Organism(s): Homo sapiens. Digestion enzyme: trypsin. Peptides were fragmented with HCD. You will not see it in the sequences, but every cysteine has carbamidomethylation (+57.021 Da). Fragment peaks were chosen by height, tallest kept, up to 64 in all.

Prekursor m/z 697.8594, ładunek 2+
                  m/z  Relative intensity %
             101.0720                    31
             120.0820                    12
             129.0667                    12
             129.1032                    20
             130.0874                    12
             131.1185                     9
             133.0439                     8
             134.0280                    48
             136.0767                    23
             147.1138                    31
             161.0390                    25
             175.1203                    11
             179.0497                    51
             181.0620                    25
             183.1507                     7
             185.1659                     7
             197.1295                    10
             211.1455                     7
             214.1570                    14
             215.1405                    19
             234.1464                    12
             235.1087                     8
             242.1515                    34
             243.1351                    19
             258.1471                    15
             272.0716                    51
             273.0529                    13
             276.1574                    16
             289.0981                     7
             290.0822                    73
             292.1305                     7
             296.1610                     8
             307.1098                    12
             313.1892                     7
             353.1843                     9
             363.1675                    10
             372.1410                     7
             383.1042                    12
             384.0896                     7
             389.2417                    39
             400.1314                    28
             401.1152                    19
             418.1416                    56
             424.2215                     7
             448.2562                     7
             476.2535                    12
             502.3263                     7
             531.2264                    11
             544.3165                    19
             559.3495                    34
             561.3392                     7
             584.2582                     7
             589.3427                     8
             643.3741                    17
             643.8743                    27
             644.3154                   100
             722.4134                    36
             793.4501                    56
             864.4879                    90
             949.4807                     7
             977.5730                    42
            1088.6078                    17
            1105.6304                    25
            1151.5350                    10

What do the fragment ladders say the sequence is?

The precursor, m/z 697.8594 with charge state 2+, has neutral mass 1393.704 Da.

y-ion ladder, read starting at the C-terminus, from H2O plus a proton (19.018):
y1 147.1138: +128.0960 = K
y2 276.1574: +129.0436 = E
y3 389.2417: +113.0843 = L/I
y4 502.3263: +113.0846 = L/I
y5 559.3495: +57.0232 = G
y6 722.4134: +163.0639 = Y
y7 793.4501: +71.0367 = A
y8 864.4879: +71.0378 = A
y9 977.5730: +113.0851 = L/I
y10 1105.6304: +128.0574 = Q
From the final y ion to the full peptide (MH+): 289.08 = possibly C(+57.02) + E

Take a proton (1.007) as the start and read the b series from the N-terminus:
b2 290.0822: +289.0749 = possibly C(+57.02) + E
b3 418.1416: +128.0594 = Q
b4 531.2264: +113.0848 = L/I

The steps fix [289.0749 Da]QLAAYGLLEK, where a mass stands for residues that they leave open. L stands for leucine or isoleucine, which have the same mass.

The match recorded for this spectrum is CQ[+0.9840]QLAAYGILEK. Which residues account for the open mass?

- C[+57.0215]Q[+0.9840]: calculated 289.073, observed 289.0749
The peptide's calculated mass is 1393.691 Da.

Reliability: 99%
What each peak is: 147.1138 is y(1), 276.1574 is y(2), 389.2417 is y(3), 502.3263 is y(4), 559.3495 is y(5), 722.4134 is y(6), 793.4501 is y(7), 864.4879 is y(8), 977.5730 is y(9), 1105.6304 is y(10), 290.0822 is b(2), 418.1416 is b(3), 531.2264 is b(4), 129.1032 is y(1)-H2O, 130.0874 is y(1)-NH3, 258.1471 is y(2)-H2O, 1088.6078 is y(10)-NH3, 544.3165 is y(10)-H2O^2, 272.0716 is b(2)-H2O, 273.0529 is b(2)-NH3, 400.1314 is b(3)-H2O, 401.1152 is b(3)-NH3, 584.2582 is b(5)-H2O, 133.0439 is a(1), 214.1570 is int QL-CO, 215.1405 is int LE-CO, 235.1087 is int AY, 242.1515 is int QL, 243.1351 is int LE, 292.1305 is int AYG, 313.1892 is int QLA, 363.1675 is int AAYG, 101.0720 is Q immonium, 136.0767 is Y immonium